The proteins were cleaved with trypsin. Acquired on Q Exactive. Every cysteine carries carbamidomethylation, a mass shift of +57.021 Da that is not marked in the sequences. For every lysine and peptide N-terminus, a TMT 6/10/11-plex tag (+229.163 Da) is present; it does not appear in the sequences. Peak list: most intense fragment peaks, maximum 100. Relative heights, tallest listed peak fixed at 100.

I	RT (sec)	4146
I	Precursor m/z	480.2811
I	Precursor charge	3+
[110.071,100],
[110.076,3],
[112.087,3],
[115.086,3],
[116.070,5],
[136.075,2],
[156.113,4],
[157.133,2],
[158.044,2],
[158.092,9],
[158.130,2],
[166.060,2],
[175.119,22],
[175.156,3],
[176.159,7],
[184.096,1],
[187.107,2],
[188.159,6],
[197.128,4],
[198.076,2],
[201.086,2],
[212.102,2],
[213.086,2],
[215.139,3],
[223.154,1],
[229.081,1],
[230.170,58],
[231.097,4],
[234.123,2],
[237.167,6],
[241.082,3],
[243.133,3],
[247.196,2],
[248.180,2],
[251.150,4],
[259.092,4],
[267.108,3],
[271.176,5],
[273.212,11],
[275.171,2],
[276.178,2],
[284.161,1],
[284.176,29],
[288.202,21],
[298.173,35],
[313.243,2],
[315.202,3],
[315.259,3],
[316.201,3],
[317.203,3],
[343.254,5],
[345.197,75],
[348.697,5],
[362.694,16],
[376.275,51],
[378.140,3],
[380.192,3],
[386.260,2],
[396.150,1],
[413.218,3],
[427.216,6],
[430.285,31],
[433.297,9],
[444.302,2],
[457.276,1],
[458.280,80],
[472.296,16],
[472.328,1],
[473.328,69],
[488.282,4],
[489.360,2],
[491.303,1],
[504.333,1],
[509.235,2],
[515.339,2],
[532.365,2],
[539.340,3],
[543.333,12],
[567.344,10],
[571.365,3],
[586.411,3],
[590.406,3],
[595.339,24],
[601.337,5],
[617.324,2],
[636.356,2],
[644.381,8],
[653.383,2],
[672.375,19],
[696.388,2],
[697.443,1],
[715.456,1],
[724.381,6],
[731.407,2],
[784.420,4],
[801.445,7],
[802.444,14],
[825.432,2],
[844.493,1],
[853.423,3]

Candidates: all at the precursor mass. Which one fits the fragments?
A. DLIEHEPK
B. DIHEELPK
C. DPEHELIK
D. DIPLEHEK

It's B: DIHEELPK.

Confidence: 99%
Marked peaks: 110.07 (imm(H)), 458.28 (b2+), 345.20 (b1+), 473.33 (y2+), 230.17 (cleaved tag), 376.28 (y1+), 298.17 (b3++), 430.29 (a2+), 595.34 (b3+), 362.69 (b4++), 567.34 (a3+), 237.17 (y2++), 427.22 (b5++), 724.38 (b4+), 259.09 (int EE), 251.15 (int IH), 231.10 (int EE-CO), 215.14 (int EL-CO), 241.08 (int EE-H2O), 317.20 (a1+), 586.41 (y3+), 853.42 (b5+), 378.14 (int HEE-H2O), 243.13 (int EL), 267.11 (int HE), 380.19 (int IHE), 696.39 (a4+), 825.43 (a5+), 509.24 (int IHEE), 697.44 (y4-H2O+), 396.15 (int HEE), 223.15 (int IH-CO), 715.46 (y4+), 844.49 (y5+)